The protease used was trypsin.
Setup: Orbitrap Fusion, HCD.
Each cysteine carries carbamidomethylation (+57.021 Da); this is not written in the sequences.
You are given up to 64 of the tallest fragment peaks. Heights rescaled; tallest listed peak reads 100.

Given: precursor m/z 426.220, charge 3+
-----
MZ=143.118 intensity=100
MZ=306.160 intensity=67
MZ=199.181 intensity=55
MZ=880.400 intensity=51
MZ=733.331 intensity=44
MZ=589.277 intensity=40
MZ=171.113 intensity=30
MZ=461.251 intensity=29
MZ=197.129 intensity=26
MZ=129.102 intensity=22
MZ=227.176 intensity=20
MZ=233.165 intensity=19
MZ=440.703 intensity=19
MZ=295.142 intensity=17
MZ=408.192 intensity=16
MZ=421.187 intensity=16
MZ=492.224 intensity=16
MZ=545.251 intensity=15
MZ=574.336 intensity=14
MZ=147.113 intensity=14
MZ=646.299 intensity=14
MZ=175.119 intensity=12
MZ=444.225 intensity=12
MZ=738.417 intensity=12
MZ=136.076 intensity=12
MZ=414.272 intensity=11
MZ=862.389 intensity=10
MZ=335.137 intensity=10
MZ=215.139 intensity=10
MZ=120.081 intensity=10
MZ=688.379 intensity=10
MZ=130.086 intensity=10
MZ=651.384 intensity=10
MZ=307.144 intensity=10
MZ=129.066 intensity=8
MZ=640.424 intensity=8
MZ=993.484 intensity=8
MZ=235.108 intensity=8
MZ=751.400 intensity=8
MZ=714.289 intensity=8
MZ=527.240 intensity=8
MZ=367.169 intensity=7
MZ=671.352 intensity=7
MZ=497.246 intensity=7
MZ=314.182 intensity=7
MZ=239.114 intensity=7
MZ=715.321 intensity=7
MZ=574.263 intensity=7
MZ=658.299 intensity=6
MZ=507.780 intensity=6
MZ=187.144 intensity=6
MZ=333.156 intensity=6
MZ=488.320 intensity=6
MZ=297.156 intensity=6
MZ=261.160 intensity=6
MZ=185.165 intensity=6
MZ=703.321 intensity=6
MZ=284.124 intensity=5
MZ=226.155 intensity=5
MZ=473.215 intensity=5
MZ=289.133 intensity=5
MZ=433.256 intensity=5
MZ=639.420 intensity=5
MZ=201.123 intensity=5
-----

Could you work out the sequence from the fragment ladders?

The precursor m/z of 426.220 at charge 3+ translates to a neutral mass of 1275.638 Da.

y ladder (C-terminus first), start = water + proton (19.018):
y1 175.119: +156.101 = R
y2 306.160: +131.041 = M
y3 421.187: +115.027 = D
y4 492.224: +71.037 = A
y5 589.277: +97.053 = P
y6 703.321: +114.044 = N
Remaining mass between the last y ion and MH+: 573.32 = a gap of unknown composition

b series read N-terminus first; origin at a proton (1.007):
b? 314.182: +313.175 = a gap of unknown composition
b? 461.251: +147.069 = F
b? 574.336: +113.085 = L/I
b? 688.379: +114.043 = N

So far the sequence reads [313.175]FLNPADMR, with masses in place of the unread parts. Each L may be isoleucine.

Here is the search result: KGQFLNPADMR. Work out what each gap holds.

The gap of 313.175 is KGQ, calculated 313.175.
The peptide's calculated mass is 1275.639 Da.

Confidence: almost certain
Peak identities:
m/z 306.160: y2+
m/z 589.277: y5+
m/z 461.251: b4+
m/z 295.142: y5++
m/z 421.187: y3+
m/z 492.224: y4+
m/z 574.336: b5+
m/z 175.119: y1+
m/z 444.225: b4-NH3+
m/z 120.081: imm F
m/z 688.379: b6+
m/z 671.352: b6-NH3+
m/z 314.182: b3+
m/z 333.156: GQF internal
m/z 297.156: b3-NH3+
m/z 703.321: y6+
m/z 284.124: PAD internal
m/z 289.133: y2-NH3+
m/z 433.256: a4+
Another precursor seems to contribute: AVLLFSTHTCK (3+), giving y1+ 147.113, b2+ 171.113, y2+ 307.144, y3+ 408.192, y4+ 545.251, y5+ 646.299, y6+ 733.331, y7+ 880.400, y8+ 993.484